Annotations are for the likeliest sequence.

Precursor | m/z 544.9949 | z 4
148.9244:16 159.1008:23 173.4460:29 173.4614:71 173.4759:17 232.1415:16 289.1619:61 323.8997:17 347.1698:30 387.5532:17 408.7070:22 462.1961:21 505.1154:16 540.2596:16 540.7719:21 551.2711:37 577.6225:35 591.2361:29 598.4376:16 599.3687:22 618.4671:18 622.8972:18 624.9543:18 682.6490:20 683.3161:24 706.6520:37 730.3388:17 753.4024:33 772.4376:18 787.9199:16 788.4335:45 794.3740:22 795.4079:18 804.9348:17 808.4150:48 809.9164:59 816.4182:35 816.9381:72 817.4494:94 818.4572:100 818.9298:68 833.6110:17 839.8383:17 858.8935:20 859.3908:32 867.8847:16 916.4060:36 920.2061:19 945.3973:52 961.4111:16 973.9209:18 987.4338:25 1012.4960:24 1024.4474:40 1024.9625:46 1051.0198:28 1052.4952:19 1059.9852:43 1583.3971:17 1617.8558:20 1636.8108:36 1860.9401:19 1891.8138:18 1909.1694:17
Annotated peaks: 289.1619 [c2] | 945.3973 [z18^2+] | 1024.4474 [c19^2+] | 551.2711 [c11^2+] | 916.4060 [c17^2+] | 816.4182 [c8] | 859.3908 [c16^2+ 13C] | 347.1698 [z3] | 591.2361 [z5] | 794.3740 [c15^2+] | 408.7070 [c8^2+] | 462.1961 [z4] | 858.8935 [c16^2+] | 682.6490 [z19^3+] | 973.9209 [c18^2+] | 730.3388 [c14^2+] | 232.1415 [z2]
Candidate peptides:
#1 DRRGDAGALDGC(cam)PTQEDDTK (prob. 99%)
Modifications: carbamidomethylation on C12; Calculated monoisotopic mass: 2175.9451 Da; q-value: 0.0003; Protein match: AHNAK nucleoprotein 2 (Ahnak2, A0A7N9VR94); Residues: 339-358; Residues whose order the peaks leave open: R3-A8, L9-G11, C12-T14

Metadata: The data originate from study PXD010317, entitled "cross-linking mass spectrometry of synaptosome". The sample was obtained from Mus musculus. Conditions of this sample: run type: fraction series; strain: C57BL/6; material: cerebellum; extract: synaptosome fraction; treatment: DSSO cross-linking; fraction: SCX fraction 18. Proteolysis was carried out with trypsin. The spectra come from LTQ Orbitrap Elite, and fragmentation was by ETD.